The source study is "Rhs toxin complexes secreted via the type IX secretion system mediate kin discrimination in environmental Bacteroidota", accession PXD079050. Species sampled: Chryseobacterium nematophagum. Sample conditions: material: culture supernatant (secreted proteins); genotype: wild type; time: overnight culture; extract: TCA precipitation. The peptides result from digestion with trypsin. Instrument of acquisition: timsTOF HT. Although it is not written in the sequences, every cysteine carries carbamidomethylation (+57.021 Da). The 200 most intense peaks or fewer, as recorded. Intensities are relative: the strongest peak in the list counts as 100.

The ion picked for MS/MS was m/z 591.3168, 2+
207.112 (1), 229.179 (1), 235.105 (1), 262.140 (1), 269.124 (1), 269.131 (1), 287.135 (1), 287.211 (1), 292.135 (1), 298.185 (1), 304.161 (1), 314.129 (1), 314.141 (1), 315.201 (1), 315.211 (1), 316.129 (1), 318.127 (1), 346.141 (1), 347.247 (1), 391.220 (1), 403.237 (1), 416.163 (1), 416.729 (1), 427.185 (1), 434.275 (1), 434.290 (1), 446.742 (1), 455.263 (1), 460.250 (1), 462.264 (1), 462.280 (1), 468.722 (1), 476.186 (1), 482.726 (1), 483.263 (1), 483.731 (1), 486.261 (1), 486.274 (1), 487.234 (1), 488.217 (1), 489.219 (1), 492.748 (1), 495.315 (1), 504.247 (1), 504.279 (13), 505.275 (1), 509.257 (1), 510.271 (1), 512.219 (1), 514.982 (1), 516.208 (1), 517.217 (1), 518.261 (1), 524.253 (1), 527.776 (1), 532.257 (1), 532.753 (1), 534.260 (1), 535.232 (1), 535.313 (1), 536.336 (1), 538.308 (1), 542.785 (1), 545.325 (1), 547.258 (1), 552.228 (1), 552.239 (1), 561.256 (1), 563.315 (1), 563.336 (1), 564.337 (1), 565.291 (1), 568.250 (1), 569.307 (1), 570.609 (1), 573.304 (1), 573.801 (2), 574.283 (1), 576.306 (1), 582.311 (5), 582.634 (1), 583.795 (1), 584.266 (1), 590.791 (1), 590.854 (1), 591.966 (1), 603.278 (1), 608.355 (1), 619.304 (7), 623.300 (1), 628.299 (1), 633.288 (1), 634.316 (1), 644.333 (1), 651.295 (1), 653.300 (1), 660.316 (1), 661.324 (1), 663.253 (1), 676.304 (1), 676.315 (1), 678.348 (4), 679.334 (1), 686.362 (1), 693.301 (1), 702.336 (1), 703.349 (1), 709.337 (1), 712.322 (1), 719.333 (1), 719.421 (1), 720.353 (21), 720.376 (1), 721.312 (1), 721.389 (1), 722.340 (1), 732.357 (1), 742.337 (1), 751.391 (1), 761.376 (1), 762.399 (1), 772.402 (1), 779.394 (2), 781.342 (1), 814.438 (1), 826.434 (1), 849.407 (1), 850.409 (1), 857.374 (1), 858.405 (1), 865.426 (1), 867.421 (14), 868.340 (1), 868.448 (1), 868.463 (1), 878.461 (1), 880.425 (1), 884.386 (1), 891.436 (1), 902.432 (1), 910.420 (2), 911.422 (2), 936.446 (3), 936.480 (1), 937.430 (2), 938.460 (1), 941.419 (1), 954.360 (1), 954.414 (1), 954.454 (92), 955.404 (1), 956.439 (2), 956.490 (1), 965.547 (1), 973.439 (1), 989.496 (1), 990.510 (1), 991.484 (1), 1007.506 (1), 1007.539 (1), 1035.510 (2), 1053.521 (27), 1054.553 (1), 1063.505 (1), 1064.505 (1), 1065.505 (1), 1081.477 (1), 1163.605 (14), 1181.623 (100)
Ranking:
1. KVSFTDTVER, very strong
PTMs: none
Monoisotopic mass: 1180.6088 Da
Intensity explained: 76%
Cleavages seen: 9 of 9
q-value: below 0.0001
Order not fixed by the main ion series: none
Annotated peaks:
y2-NH3	287.135
a3	287.211
y2	304.161
b3	315.201
internal-TDT	318.127
y8-H2O(2+)	468.722
y4	504.279
y9-H2O(2+)	518.261
b5	563.315
p-H2O(2+)	582.311
y5	619.304
b6-NH3	661.324
b6	678.348
y6-H2O	702.336
y6	720.353
b7-H2O	761.376
b7	779.394
y7-H2O	849.407
y7-H2O 13C	850.409
y7	867.421
b8	878.461
y8-H2O	936.446
y8-NH3	937.430
y8	954.454
b9-H2O	989.496
b9	1007.506
y9-H2O	1035.510
y9	1053.521
p	1181.623